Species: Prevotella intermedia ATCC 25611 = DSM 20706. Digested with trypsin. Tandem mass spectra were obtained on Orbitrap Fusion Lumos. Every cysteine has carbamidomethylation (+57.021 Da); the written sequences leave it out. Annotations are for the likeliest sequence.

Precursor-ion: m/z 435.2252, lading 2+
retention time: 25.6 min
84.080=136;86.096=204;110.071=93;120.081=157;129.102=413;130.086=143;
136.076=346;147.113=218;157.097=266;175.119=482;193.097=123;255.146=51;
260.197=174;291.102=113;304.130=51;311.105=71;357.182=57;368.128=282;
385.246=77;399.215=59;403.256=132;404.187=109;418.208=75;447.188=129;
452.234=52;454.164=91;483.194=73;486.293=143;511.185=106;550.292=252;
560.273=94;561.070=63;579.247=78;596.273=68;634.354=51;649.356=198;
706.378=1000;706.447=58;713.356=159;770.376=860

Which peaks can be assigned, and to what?
  706.378 y6-CH4SO
  770.376 y6
  129.102 a2
  136.076 Imm-Y
  368.128 int. GYM[Oxidation]
  157.097 b2
  550.292 y4
  147.113 y1
  86.096 Imm-L/I
  649.356 y5-CH4SO
  260.197 y2
  713.356 y5
  130.086 y1-NH3
  486.293 y4-CH4SO
  84.080 Imm-K-NH3
  403.256 y3
  291.102 int. M[Oxidation]E[Methyl]
  404.187 int. M[Oxidation]E[Methyl]L
  511.185 int. GYM[Oxidation]E[Methyl]
  454.164 int. YM[Oxidation]E[Methyl]
  385.246 y3-H2O
  311.105 int. YM[Oxidation]
  357.182 y5²⁺

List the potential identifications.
{"VGYM[Oxidation]E[Methyl]LK": "highly likely, 90%"}

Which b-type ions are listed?
b2.

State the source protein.
Lipocalin-like domain-containing protein (CTI18_04615, A0A2G8IAY5), residues 133 to 139.

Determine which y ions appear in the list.
y1, y2, y3, y4, y5 and y6.